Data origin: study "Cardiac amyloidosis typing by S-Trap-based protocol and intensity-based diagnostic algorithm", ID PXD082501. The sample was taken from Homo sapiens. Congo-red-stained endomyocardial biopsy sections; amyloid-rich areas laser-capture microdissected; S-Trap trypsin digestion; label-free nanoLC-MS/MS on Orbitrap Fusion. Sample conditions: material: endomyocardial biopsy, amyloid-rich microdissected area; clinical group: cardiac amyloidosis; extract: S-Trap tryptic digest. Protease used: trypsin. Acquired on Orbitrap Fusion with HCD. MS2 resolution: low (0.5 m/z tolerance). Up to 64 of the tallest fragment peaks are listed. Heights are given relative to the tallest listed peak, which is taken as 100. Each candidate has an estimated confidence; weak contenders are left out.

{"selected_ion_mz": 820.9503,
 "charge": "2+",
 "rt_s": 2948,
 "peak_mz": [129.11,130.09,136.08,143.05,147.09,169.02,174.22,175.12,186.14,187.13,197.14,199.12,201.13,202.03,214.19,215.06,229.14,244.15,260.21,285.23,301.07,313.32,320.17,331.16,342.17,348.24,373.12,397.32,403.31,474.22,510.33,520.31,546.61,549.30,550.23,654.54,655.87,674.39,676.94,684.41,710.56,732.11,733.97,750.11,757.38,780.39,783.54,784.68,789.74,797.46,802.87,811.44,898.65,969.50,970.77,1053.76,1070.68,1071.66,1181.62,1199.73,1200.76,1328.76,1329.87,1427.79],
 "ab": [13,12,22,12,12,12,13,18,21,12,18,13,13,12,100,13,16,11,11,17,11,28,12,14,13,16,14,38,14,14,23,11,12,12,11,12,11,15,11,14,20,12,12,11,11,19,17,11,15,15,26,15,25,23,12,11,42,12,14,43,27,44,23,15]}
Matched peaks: 147.09 [y1 +K], 260.21 [y2 +I], 397.32 [y3 +H], 510.33 [y4 +L], 710.56 [y6 +TV], 797.46 [y7 +S], 898.65 [y8 +T], 969.50 [y9 +A], 1070.68 [y10 +T], 1199.73 [y11 +E], 1328.76 [y12 +E], 1427.79 [y13 +V], 214.19 [b2 +VN], 313.32 [b3 +V], 129.11 [y1-H2O], 197.14 [b2-NH3], 186.14 [a2], 285.23 [a3], 1071.66 [y10 13C], 1200.76 [y11 13C], 1329.87 [y12 13C]
Suggested sequence: VNVEETATSTVLHIK
Confidence in the match: 99%
Precursor error: +4.8 ppm
Cleavages seen: 12 of 14
Source protein: Titin (TTN, Q8WZ42)
Protein positions: 25285-25299
Species: Homo sapiens
Precursor neutral mass: 1639.886 Da
Stretches of unproven order: V1-N2, T10-V11